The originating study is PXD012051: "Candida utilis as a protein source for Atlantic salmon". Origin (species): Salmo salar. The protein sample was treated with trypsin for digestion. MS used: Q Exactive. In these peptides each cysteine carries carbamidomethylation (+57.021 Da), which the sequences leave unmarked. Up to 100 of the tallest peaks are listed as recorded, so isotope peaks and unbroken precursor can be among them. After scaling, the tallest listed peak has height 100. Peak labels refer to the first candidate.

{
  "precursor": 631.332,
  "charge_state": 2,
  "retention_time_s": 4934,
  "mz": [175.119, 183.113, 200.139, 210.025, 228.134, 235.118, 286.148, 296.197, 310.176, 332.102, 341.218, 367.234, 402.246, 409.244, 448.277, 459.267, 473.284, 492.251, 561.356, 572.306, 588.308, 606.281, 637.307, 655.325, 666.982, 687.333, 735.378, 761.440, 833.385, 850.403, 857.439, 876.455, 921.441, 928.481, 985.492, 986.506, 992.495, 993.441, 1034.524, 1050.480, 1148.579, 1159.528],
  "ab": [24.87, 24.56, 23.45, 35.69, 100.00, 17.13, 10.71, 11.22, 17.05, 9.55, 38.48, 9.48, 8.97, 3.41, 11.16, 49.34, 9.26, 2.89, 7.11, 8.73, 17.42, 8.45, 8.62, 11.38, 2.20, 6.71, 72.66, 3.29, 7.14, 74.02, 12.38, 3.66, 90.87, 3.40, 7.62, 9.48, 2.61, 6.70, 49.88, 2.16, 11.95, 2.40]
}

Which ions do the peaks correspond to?
y1 = 175.119, a2 = 200.139, b2 = 228.134, y2-NH3 = 286.148, b3 = 341.218, y3 = 402.246, y4 = 459.267, y5 = 588.308, y6 = 735.378, y7-NH3 = 833.385, y7 = 850.403, y8 = 921.441, y9 = 1034.524, y10 = 1148.579

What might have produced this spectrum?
{"INLADFEGVQR": "99%"}

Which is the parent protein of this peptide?
Fibrinogen-like protein 1 (fgl1, A0A1S3SVF8), residues 171 to 181.

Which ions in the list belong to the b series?
b2 and b3.

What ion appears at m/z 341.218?
m/z 341.218 represents b3, namely the first 3 residues (INL), charge 1+.